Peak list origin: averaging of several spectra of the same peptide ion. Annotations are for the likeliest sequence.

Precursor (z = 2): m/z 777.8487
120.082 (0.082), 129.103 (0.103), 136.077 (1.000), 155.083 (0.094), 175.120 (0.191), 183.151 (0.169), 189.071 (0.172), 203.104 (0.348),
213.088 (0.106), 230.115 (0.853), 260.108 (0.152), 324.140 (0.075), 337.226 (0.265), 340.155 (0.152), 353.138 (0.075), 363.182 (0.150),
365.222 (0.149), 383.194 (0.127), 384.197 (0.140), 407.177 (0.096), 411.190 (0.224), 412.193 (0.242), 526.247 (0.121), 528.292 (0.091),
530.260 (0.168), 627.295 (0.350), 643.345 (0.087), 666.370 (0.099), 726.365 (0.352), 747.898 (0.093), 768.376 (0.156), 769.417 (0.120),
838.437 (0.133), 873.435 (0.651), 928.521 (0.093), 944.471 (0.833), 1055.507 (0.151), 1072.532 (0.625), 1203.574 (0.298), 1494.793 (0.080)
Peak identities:
y1 +R	175.120
y3 +GM	363.182
y4 +Y	526.247
y5 +T	627.295
y6 +V	726.365
y7 +F	873.435
y8 +A	944.471
y9 +Q	1072.532
y10 +M	1203.574
b2 +MG	189.071
y9-NH3	1055.507
a3	324.140
int MQ	260.108
imm(F)	120.082
imm(Y)	136.077
Top hit: MGYMQAFVTYGMR - near certain
Formula: C69H103N17O18S3
Explained intensity: 55%
Bond coverage: 10 of 12
Residues whose order the peaks leave open: M1-G2, G11-M12

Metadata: The sample material stems from Escherichia coli. How were the ions fragmented? By HCD.